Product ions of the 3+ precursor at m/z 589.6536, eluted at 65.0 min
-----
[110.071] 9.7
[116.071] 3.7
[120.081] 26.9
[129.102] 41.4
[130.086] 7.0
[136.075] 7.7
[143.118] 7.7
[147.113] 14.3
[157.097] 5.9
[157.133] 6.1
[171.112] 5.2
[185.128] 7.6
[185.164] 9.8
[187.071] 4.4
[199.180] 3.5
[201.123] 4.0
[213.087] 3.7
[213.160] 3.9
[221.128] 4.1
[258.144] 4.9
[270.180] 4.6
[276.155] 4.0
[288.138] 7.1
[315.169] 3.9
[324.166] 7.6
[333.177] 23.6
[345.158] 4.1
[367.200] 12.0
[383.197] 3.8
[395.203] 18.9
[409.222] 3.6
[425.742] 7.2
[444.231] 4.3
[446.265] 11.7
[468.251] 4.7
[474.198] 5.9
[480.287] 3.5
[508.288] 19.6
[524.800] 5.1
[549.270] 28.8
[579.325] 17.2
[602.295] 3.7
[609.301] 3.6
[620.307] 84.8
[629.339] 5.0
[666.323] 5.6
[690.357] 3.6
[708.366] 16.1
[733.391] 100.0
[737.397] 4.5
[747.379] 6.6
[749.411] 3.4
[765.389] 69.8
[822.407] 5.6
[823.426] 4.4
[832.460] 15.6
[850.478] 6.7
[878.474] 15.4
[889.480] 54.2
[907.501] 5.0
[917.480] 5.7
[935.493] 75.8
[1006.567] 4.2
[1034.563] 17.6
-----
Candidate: VSHALAEGLGVIACIGEK
Certainty: very strong
Modified residues: none | Molecular formula: C77H131N21O24S | Monoisotopic mass: 1765.9397 Da | Protein match: Triosephosphate isomerase (Tpi1, P17751) | Protein positions: 114-131 | Observed mass: 1765.939 Da
Fragment ions:
m/z 110.07: immonium H
m/z 129.10: y1-H2O
m/z 130.09: y1-NH3
m/z 143.12: internal GL-CO
m/z 147.11: y1
m/z 157.10: internal GV
m/z 157.13: internal AL-CO
m/z 171.11: internal GL
m/z 185.13: internal AL
m/z 185.16: internal VI-CO
m/z 187.07: internal EG
m/z 213.16: internal VI
m/z 258.14: y2-H2O
m/z 270.18: internal LGV
m/z 276.16: y2
m/z 288.14: internal IAC
m/z 315.17: y3-H2O
m/z 324.17: b3
m/z 333.18: y3
m/z 345.16: internal ACIG
m/z 367.20: y7^2
m/z 383.20: b8^2
m/z 395.20: b4
m/z 409.22: internal SHAL
m/z 446.27: y4
m/z 468.25: b10^2
m/z 508.29: b5
m/z 549.27: y5
m/z 579.33: b6
m/z 602.30: y6-H2O
m/z 620.31: y6
m/z 690.36: b7-H2O
m/z 708.37: b7
m/z 733.39: y7
m/z 737.40: b16-H2O^2
m/z 747.38: b8-H2O
m/z 765.39: b8
m/z 832.46: y8
m/z 850.48: a9
m/z 878.47: b9
m/z 889.48: y9
m/z 907.50: a10
m/z 917.48: b10-H2O
m/z 935.49: b10
m/z 1006.57: a11
m/z 1034.56: b11

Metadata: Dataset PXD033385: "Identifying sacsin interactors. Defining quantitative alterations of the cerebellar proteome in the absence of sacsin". The study's record names Homo sapiens and Mus musculus. Recorded for this sample: strain: C57BL/6; material: cerebellum; genotype: wild type; extract: whole tissue lysate (8 M urea); method: Orbitrap Exploris 480. Protease for the digest: trypsin. Fragmentation by HCD.